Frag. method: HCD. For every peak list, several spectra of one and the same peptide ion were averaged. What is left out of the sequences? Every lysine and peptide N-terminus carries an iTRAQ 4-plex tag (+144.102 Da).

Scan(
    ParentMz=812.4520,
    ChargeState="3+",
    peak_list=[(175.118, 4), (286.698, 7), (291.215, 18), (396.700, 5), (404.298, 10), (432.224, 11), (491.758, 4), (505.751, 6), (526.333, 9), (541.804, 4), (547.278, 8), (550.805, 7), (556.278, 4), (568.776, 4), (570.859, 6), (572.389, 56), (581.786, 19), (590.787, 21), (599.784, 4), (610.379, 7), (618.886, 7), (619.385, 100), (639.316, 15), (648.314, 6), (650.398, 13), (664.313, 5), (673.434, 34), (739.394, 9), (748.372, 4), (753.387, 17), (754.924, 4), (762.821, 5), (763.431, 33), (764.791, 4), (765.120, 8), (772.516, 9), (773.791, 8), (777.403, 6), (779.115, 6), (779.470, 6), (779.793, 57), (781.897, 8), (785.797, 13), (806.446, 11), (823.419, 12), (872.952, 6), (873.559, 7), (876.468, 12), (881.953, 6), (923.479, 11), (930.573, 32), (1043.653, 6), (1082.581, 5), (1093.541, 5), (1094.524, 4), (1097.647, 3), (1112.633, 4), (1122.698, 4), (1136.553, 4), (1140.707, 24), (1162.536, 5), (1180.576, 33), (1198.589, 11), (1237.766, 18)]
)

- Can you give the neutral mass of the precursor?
  The m/z less the proton mass (1.00728), all multiplied by 3, is 2434.334 Da.

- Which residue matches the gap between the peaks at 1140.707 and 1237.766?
  With a residue mass of 97.053, proline (P) matches the gap of 97.059.

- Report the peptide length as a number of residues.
  Its length is 20 residues.

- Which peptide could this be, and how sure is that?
  * RRS[Phospho]PAAFTSPPIGTVTPALK	confident, 99%

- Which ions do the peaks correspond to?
  291.215 is y1 +K | 404.298 is y2 +L | 572.389 is y4 +PA | 286.698 is y4++ | 673.434 is y5 +T | 772.516 is y6 +V | 873.559 is y7 +T | 930.573 is y8 +G | 1043.653 is y9 +I | 1140.707 is y10 +P | 570.859 is y10++ | 1237.766 is y11 +P | 619.385 is y11++ | 396.700 is b5++ | 432.224 is b6++ +A | 505.751 is b7++ +F | 556.278 is b8++ +T | 1198.589 is b9 +S | 599.784 is b9++ | 648.314 is b10++ +P | 753.387 is b12++ +PI | 781.897 is b13++ +G | 881.953 is b15++ +TV | 1122.698 is y10-H2O | 610.379 is y11-H2O++ | 526.333 is b3-H3PO4 | 1093.541 is b8-H2O | 1094.524 is b8-NH3 | 547.278 is b8-H2O++ | 1180.576 is b9-H2O | 550.805 is b9-H3PO4++ | 590.787 is b9-H2O++ | 639.316 is b10-H2O++ | 823.419 is b14-H2O++ | 872.952 is b15-H2O++ | 923.479 is b16-H2O++ | 779.793 is parent-H3PO4+++ | 806.446 is parent-H2O+++

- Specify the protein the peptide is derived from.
  Polymerase delta-interacting protein 3 (Poldip3, Q8BG81), residues 125 to 144.

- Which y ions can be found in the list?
  y1, y2, y4, y5, y6, y7, y8, y9, y10 and y11.

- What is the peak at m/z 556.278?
  m/z: 556.278 | Ion: b8++ | Description: the first 8 residues (RRSPAAFT), charge 2+

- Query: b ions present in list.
  b5, b6, b7, b8, b9, b10, b12, b13 and b15.